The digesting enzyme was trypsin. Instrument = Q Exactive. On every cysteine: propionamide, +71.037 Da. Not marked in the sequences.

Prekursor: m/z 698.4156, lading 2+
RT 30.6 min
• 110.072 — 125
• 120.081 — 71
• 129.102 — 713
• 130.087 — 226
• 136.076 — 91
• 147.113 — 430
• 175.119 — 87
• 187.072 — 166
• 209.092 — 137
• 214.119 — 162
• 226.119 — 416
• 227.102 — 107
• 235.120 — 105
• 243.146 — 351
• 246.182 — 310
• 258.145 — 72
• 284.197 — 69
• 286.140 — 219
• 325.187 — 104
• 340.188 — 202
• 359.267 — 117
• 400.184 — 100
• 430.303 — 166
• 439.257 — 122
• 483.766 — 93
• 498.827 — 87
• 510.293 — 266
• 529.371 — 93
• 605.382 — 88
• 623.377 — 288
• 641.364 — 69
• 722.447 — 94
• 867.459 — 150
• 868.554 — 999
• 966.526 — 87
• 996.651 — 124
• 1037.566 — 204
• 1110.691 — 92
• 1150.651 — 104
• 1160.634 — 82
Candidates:
* ADVNKPEIVALVK (confidence 99%)
Mods: none
Elemental formula: C63H110N16O19
Precursor error: +2.4 ppm
Backbone bonds with an ion: 9 of 12
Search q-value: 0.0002
Annotation:
147.113: y1
246.182: y2
359.267: y3
430.303: y4
529.371: y5
868.554: y8
996.651: y9
498.827: y9 2+
1110.691: y10
605.382: y11 2+
187.072: b2
286.140: b3
400.184: b4
867.459: b8
966.526: b9
483.766: b9 2+
1037.566: b10
1150.651: b11
129.102: y1-H2O
130.087: y1-NH3
258.145: a3
209.092: int(PE-H2O)
214.119: int(VN)
227.102: int(PE)
243.146: int(NK)
284.197: int(IVA)
340.188: int(PEI)
439.257: int(PEIV)
510.293: int(PEIVA)
623.377: int(PEIVAL)